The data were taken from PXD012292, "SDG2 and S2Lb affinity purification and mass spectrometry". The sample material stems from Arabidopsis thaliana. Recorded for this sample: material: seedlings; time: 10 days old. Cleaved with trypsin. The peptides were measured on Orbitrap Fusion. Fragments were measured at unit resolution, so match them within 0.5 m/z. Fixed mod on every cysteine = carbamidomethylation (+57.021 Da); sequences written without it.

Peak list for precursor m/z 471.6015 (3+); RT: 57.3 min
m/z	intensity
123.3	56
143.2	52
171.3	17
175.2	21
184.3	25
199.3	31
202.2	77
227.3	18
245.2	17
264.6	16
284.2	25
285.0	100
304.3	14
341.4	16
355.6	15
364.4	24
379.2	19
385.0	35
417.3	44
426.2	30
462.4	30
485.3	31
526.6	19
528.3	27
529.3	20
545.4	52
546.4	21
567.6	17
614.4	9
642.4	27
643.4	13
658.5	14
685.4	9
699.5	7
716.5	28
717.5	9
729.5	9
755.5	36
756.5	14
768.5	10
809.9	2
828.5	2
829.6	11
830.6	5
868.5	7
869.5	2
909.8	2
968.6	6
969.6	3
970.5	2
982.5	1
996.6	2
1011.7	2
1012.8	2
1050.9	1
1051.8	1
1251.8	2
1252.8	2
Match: LLHDYLLQIER
Estimated confidence: 99%
PTMs: none
Calculated mass: 1411.7823 Da
Share of listed intensity explained: 34%
Bond coverage: 8 of 10
Peak identities: 175.2 y1, 304.3 y2, 417.3 y3, 545.4 y4, 658.5 y5, 227.3 b2, 364.4 b3, 642.4 b5, 755.5 b6, 868.5 b7, 996.6 b8, 528.3 y4-17, 199.3 a2, 968.6 a8, 546.4 y4 iso1, 643.4 b5 iso1, 756.5 b6 iso1, 869.5 b7 iso1